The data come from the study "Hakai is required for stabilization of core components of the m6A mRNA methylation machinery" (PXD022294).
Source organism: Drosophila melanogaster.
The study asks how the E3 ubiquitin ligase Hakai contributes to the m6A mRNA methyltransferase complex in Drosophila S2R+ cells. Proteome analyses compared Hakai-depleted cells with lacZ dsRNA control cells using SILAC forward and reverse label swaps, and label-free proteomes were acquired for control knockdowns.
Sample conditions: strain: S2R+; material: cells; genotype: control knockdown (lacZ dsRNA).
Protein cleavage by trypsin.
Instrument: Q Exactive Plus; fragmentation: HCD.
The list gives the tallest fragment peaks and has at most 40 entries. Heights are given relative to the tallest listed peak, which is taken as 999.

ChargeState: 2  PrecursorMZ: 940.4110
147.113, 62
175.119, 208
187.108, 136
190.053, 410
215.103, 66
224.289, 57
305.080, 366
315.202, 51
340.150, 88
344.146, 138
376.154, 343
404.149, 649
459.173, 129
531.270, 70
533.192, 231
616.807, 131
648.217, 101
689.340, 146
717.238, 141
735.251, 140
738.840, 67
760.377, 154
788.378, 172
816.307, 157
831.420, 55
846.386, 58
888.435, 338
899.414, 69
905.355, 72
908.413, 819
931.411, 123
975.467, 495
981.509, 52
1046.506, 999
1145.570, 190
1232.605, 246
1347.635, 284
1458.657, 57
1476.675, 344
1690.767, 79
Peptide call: (ac)-M(ox)DVEDSVASGAASAC(nem)KR
Estimated confidence: high, 99%
Elemental formula: C74H122N22O31S2
Theoretical neutral mass: 1878.8088 Da
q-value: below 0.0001
From protein: Uncharacterized protein, isoform A (Dmel\CG8001, Q9W091)
Location: 1-17
Protein's organism: Drosophila melanogaster
Stretches of unproven order: S13-A14, C15-K16
Ions assigned:
y1	175.119
y3	531.270
y5	689.340
y6	760.377
y7	831.420
y8	888.435
y9	975.467
y10	1046.506
y11	1145.570
y12	1232.605
y12(2+)	616.807
y13	1347.635
y14	1476.675
y14(2+)	738.840
y15(2+)	788.378
y16	1690.767
b1	190.053
b2	305.080
b3	404.149
b4	533.192
b5	648.217
b6	735.251
b8	905.355
y14-H2O	1458.657
b3-CH4SO	340.150
b6-H2O	717.238
b7-H2O	816.307
a3	376.154
prec-CH4SO(2+)	908.413
prec-H2O(2+)	931.411
int SV	187.108
int DV	215.103
int DVE	344.146
int DVED	459.173